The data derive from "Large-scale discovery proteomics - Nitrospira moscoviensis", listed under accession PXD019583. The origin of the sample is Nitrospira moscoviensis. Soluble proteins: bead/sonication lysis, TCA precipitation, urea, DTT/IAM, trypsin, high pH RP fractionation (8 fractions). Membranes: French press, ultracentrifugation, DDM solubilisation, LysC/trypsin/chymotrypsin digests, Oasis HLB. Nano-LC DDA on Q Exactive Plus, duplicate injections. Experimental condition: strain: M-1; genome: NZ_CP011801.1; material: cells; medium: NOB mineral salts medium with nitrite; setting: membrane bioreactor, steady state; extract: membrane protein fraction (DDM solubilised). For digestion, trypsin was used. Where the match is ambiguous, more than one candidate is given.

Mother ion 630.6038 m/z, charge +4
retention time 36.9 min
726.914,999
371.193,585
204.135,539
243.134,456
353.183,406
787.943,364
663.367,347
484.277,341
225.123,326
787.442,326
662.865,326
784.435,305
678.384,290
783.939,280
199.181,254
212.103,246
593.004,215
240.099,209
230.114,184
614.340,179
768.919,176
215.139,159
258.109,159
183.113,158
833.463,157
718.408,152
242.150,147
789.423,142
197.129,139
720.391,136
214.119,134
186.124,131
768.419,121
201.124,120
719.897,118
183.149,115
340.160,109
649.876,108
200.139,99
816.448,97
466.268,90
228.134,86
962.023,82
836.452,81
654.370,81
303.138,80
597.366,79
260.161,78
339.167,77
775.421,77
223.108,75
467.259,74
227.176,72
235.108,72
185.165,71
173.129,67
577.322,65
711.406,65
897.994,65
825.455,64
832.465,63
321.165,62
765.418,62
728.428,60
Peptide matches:
1) (fo)-ITQLIEQVNPGGQVWNVRVGRK (35%)
Measured neutral mass: 2518.386 Da
Assigned peaks:
726.914	y13(2+)
371.193	b3
243.134	b2
353.183	b3-H2O
484.277	b4
225.123	b2-H2O
784.435	y14(2+)+i
678.384	y12(2+)
783.939	y14(2+)
199.181	LI-CO internal
212.103	NP internal
240.099	EQ-H2O internal
230.114	TQ internal
215.139	a2
258.109	EQ internal
833.463	y15(2+)
718.408	y13-NH3(2+)
242.150	QL internal
214.119	VN internal
186.124	VN-CO internal
340.160	PGGQ internal
649.876	y11(2+)
200.139	QV-CO internal
466.268	b4-H2O
228.134	QV internal
962.023	y17(2+)
836.452	b7-H2O
597.366	b5
775.421	y14-NH3(2+)
227.176	LI internal